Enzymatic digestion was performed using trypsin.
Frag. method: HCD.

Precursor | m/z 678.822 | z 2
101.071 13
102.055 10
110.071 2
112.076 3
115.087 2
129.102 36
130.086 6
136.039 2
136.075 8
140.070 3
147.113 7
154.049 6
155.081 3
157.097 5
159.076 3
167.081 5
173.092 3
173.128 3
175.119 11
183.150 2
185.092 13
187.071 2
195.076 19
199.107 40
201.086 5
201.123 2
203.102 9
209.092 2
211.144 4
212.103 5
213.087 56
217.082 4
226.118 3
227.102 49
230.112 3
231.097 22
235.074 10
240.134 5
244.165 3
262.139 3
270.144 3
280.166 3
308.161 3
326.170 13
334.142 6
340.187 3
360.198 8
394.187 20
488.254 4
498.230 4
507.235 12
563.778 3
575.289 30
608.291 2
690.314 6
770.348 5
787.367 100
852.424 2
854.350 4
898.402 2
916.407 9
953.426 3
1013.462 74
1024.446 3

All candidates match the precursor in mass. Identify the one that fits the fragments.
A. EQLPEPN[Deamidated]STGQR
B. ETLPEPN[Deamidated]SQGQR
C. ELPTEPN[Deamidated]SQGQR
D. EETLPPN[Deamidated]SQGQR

B, ETLPEPN[Deamidated]SQGQR. Series b and y, matched ions: 2 for A, 12 for B, 9 for C and 7 for D.

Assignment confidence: confident, 99%
Peak identities: y1 (175.119), y3 (360.198), y4 (488.254), y5 (575.289), y6 (690.314), y7 (787.367), y7++ (394.187), y8 (916.407), y9 (1013.462), y9++ (507.235), y10++ (563.778), b2 (231.097), y7-NH3 (770.348), y8-H2O (898.402), y9-H2O++ (498.230), b2-H2O (213.087), b3-H2O (326.170), a1 (102.055), a2 (203.102), LP-CO internal (183.150), PE-CO internal (199.107), PE-H2O internal (209.092), LP internal (211.144), PE internal (227.102), LPE internal (340.187), imm. Q (101.071)